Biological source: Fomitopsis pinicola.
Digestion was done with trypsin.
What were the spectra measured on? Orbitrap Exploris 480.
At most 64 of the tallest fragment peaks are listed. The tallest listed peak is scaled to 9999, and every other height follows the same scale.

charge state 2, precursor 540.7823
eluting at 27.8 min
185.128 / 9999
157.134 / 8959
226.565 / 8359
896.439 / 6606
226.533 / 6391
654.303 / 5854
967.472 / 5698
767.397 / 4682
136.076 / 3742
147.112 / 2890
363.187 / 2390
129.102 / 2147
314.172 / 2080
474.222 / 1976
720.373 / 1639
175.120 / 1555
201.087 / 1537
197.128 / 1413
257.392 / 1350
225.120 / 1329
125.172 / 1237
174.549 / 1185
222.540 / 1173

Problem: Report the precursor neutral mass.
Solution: Multiplying (m/z − 1.00728) by 2 gives a neutral mass of 1079.550 Da.

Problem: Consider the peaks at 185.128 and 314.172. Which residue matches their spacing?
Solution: The spacing comes out at 129.044. That corresponds to glutamate (E), residue mass 129.043.

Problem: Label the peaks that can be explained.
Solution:
- y1, 147.112
- y3, 363.187
- y5, 654.303
- y6, 767.397
- y7, 896.439
- y8, 967.472
- b2, 185.128
- b3, 314.172
- y1-H2O, 129.102
- y4-NH3, 474.222
- a2, 157.134
- int(AE), 201.087
- immonium Y, 136.076

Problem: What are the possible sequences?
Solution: LAELYQSEK
Conf.: 99%